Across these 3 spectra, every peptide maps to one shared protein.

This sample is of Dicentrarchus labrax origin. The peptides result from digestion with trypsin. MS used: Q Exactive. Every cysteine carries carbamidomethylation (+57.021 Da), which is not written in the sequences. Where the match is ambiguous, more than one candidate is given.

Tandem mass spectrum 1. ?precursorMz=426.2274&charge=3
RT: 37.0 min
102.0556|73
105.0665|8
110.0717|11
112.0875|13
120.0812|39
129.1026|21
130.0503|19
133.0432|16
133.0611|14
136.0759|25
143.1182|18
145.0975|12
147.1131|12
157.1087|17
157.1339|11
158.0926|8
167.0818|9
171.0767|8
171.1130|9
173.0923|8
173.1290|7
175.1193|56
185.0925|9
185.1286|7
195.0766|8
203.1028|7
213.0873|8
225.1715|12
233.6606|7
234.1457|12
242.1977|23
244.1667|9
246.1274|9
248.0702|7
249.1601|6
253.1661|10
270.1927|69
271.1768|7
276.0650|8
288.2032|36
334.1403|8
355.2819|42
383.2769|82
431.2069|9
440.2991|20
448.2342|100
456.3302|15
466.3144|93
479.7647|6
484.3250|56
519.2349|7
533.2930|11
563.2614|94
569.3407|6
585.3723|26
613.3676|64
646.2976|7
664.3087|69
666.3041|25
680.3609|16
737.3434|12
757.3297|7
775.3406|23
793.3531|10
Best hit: RLLTETDCLR
Est. probability: 0.99
Alternative assignments: n/a
Ion assignments: Imm-E = 102.0556; Imm-R-NH3 = 112.0875; Imm-C(cam) = 133.0432; y(1)-H2O = 157.1087; y(1)-NH3 = 158.0926; y(1) = 175.1193; b(4)-H2O++ = 233.6606; a(2) = 242.1977; int DC-CO = 248.0702; b(2)-NH3 = 253.1661; b(2) = 270.1927; y(2)-NH3 = 271.1768; int DC = 276.0650; y(2) = 288.2032; a(3) = 355.2819; b(3) = 383.2769; y(3)-NH3 = 431.2069; y(3) = 448.2342; a(4) = 456.3302; b(4)-H2O = 466.3144; b(4) = 484.3250; y(4) = 563.2614; a(5) = 585.3723; b(5) = 613.3676; y(5)-H2O = 646.2976; y(5) = 664.3087; y(6)-H2O = 775.3406; y(6) = 793.3531

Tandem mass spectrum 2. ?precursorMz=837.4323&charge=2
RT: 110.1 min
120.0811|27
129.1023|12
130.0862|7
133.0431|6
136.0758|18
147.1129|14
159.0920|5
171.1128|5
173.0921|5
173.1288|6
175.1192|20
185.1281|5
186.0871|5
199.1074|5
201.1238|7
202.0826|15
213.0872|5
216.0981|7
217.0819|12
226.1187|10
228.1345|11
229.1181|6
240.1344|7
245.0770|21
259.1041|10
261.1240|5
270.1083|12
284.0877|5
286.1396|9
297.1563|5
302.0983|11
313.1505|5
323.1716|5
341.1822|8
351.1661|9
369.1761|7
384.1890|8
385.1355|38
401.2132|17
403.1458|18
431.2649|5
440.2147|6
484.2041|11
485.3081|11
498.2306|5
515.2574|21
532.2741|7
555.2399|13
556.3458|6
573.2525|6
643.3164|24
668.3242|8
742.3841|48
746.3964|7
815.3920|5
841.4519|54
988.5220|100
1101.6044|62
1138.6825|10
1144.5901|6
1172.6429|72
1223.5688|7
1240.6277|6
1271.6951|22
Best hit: DEGTVALFVVQNPER
Est. probability: 0.99
Alternative assignments: n/a
Ion assignments: Imm-F = 120.0811; int VA = 171.1128; int TV-CO = 173.1288; y(1) = 175.1192; int AL = 185.1281; int TV = 201.1238; a(2) = 217.0819; int VQ = 228.1345; b(2) = 245.0770; b(3)-H2O = 284.0877; b(3) = 302.0983; y(3)-NH3 = 384.1890; b(4)-H2O = 385.1355; y(3) = 401.2132; b(4) = 403.1458; int VALF = 431.2649; b(5)-H2O = 484.2041; y(4)-NH3 = 498.2306; y(4) = 515.2574; b(6)-H2O = 555.2399; b(6) = 573.2525; y(5) = 643.3164; b(7)-H2O = 668.3242; y(6) = 742.3841; b(8)-H2O = 815.3920; y(7) = 841.4519; y(8) = 988.5220; y(9) = 1101.6044; y(10) = 1172.6429

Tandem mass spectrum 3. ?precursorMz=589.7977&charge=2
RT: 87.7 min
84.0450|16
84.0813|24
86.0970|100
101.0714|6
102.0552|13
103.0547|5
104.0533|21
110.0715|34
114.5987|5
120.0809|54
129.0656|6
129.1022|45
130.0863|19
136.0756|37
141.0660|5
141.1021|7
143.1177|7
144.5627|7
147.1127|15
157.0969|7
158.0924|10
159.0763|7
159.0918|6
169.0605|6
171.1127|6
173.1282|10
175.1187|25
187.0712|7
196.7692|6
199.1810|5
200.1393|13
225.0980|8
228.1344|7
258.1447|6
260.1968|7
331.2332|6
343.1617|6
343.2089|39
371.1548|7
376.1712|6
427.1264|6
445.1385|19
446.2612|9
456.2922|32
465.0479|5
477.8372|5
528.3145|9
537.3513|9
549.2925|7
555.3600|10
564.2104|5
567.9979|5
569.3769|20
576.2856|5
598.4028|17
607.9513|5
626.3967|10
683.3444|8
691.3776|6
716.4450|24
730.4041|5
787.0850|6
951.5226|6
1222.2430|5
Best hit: EGEM(ox)FLLPAR
Est. probability: 0.99
Alternative assignments: n/a
Ion assignments: Imm-E-H2O = 84.0450; Imm-L/I = 86.0970; a(1) = 102.0552; Imm-M = 104.0533; Imm-F = 120.0809; y(1)-NH3 = 158.0924; a(2) = 159.0763; b(2)-H2O = 169.0605; y(1) = 175.1187; b(2) = 187.0712; y(3) = 343.2089; b(4)-H2O = 445.1385; y(4) = 456.2922; y(5) = 569.3769; y(6) = 716.4450

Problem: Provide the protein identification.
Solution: 3-hydroxyanthranilate 3,4-dioxygenase (HAAO, A0A8C4GEC1).

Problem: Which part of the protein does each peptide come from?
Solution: EGEMFLLPAR (82-91), RLLTETDCLR (111-120), DEGTVALFVVQNPER (270-284).

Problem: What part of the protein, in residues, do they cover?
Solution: 12% (35 of 287 residues).